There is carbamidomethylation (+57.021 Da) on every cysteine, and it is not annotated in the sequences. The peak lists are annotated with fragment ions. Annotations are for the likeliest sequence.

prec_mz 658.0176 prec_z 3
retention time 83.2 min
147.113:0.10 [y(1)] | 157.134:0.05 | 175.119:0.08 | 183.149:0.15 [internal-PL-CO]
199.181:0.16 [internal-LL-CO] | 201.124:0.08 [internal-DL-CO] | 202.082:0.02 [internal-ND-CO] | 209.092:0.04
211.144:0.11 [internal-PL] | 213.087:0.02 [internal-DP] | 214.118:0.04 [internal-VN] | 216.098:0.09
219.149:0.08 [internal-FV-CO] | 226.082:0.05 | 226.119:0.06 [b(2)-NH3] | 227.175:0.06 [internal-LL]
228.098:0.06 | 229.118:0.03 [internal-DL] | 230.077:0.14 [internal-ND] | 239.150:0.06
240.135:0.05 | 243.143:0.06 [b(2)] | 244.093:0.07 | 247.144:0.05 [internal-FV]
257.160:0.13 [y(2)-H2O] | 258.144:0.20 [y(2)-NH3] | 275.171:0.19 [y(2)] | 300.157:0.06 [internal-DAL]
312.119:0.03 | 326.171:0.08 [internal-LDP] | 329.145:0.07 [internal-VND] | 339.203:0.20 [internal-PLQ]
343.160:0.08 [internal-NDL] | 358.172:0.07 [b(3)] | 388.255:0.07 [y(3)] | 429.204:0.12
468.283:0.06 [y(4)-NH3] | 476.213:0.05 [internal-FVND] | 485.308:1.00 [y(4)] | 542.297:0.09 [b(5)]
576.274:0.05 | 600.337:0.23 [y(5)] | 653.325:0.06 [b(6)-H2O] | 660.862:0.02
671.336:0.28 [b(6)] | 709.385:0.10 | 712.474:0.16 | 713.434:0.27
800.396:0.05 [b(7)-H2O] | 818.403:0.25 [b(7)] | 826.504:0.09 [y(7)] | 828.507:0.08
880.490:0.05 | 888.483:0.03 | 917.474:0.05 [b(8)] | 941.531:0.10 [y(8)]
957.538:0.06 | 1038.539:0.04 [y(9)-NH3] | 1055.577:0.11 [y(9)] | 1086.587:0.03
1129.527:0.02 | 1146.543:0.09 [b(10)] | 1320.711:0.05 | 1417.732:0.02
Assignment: NKDALEFVNDLLDPLQK
Estimated probability: 99%
Mods: none; Molecular formula: C88H142N22O29; Calculated mass: 1971.0313 Da; Matched intensity: 75%; Cleavages seen: 13 of 16; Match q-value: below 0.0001; Protein: Inverted formin-2 (DPMN_113086, A0A9D4QQH9); Location: 974-990; Precursor neutral mass: 1971.031 Da; Order not fixed by the main ion series: N1-K2, A4-L5

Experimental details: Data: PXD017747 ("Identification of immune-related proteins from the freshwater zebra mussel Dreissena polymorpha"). Source species: Dreissena polymorpha. The digestion used trypsin. Instrument | Q Exactive HF.